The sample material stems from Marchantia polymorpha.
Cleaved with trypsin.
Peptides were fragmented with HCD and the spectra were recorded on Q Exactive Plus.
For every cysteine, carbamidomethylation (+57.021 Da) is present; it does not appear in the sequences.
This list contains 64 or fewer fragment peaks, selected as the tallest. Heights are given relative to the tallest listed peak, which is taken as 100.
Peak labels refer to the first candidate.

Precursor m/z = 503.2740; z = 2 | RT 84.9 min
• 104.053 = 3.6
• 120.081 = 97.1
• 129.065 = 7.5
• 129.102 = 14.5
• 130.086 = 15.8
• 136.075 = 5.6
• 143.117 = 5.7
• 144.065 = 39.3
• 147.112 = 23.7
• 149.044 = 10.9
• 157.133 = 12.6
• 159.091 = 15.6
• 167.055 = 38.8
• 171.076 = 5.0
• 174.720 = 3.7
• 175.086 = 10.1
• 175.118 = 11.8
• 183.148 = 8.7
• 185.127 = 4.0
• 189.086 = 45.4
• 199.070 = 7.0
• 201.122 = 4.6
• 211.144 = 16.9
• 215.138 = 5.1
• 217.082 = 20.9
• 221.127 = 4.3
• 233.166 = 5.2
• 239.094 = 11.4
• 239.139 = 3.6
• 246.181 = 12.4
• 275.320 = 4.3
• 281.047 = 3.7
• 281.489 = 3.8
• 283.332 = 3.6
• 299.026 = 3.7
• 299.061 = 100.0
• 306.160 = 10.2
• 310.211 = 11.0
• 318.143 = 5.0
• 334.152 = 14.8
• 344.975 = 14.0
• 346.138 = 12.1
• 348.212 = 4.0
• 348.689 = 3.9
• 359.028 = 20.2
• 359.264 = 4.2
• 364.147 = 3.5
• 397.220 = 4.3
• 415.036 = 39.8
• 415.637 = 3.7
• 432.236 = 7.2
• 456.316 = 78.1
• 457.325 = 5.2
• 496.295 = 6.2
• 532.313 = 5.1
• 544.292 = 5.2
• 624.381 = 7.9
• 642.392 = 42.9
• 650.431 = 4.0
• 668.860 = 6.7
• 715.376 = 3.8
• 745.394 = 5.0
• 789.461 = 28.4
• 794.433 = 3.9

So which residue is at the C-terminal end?
Lysine, K.

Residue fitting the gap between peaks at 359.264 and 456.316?
A difference of 97.052 is observed; it matches proline (P), residue mass 97.053.

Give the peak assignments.
y1 +K at 147.112, y2 +V at 246.181, y3 +L at 359.264, y4 +P at 456.316, y5 +W at 642.392, y6 +F at 789.461, b2 +DT at 217.082, b3 +F at 364.147, y1-H2O at 129.102, y1-NH3 at 130.086, b2-H2O at 199.070, b3-H2O at 346.138, a2 at 189.086, int. PL-CO at 183.148, int. PL at 211.144, int. FW-CO at 306.160, int. PLV at 310.211, int. FW at 334.152, int. WPL at 397.220, int. FWPL at 544.292, immonium F at 120.081, immonium W at 159.091

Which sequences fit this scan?
DTFWPLVK 0.99

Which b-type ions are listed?
b2 and b3.

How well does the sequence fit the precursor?
Taking 503.2738 as the calculated m/z, the error equals +0.3 ppm.